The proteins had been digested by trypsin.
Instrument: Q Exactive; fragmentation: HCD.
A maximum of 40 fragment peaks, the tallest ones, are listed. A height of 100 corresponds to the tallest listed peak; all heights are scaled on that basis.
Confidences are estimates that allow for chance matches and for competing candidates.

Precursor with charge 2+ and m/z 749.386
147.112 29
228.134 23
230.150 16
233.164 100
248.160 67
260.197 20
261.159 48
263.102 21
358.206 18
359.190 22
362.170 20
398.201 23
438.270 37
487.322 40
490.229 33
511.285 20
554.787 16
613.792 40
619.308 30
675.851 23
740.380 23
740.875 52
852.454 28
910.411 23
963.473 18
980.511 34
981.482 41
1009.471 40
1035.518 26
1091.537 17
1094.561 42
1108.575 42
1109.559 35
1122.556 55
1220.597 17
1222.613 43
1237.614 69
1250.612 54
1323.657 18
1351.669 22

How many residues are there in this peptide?
Its length is 12 residues.

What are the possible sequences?
FLEQQSKM[Oxidation]LETK
Chance of being right: 99%

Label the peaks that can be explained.
147.112 y1
230.150 y2-H2O
233.164 a2
248.160 y2
261.159 b2
359.190 y3-H2O
554.787 y9++
619.308 y10++
675.851 y11++
740.380 parent-H2O++
740.875 parent-NH3++
852.454 y7
963.473 y8-NH3
980.511 y8
1091.537 y9-NH3
1108.575 y9
1220.597 y10-NH3
1222.613 a10
1237.614 y10
1250.612 b10
1323.657 a11
1351.669 b11